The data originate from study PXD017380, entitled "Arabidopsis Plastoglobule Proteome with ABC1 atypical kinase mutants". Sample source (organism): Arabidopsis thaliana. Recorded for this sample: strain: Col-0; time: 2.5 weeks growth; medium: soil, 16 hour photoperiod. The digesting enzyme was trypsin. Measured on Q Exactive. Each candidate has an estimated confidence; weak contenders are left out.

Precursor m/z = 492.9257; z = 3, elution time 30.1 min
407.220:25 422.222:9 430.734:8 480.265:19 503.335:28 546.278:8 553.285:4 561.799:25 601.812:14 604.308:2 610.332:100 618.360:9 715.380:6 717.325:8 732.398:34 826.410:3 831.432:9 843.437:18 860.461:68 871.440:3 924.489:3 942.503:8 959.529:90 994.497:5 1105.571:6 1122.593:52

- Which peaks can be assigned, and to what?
  407.220 -> y10+++, 422.222 -> y7-NH3++, 430.734 -> y7++, 480.265 -> y8++, 503.335 -> y4, 553.285 -> y9-NH3++, 561.799 -> y9++, 601.812 -> y10-NH3++, 610.332 -> y10++, 618.360 -> y5, 715.380 -> y6-NH3, 717.325 -> internal PYVQND, 732.398 -> y6, 843.437 -> y7-NH3, 860.461 -> y7, 942.503 -> y8-NH3, 959.529 -> y8, 1105.571 -> y9-NH3, 1122.593 -> y9

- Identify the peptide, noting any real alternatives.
  AWPYVQNDLRSK (99%)